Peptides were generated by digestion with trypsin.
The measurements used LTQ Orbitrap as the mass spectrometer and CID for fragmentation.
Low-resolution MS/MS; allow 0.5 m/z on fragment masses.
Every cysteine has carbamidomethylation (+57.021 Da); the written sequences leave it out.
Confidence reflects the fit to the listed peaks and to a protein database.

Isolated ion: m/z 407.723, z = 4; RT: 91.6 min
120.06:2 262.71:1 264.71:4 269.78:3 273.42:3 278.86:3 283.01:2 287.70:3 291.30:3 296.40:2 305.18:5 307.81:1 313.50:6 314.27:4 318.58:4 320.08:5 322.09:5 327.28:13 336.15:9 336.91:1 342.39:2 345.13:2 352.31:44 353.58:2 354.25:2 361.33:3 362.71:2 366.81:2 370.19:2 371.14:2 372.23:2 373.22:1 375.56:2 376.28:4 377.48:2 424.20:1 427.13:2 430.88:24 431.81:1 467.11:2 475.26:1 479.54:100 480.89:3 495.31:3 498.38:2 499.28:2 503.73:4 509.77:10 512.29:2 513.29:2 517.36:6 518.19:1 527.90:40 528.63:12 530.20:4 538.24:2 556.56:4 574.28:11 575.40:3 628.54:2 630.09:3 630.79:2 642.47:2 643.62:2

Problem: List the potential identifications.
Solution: TSHFTPPAFIRPTR (prob. 98%)

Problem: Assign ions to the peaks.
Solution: y7^2 (430.88), y8^2 (479.54), y9^2 (527.90), y9^3 (352.31), y13^3 (509.77), b5 (574.28), b6^2 (336.15), b6-18^2 (327.28), b5 13C (575.40)

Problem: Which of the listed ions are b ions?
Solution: b5 and b6.

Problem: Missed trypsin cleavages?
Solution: No missed cleavages.

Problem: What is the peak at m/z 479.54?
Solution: The m/z 479.54 peak is y8^2, meaning the last 8 residues (PAFIRPTR), charge 2+.

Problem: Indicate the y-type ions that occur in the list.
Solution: y7, y8, y9 and y13.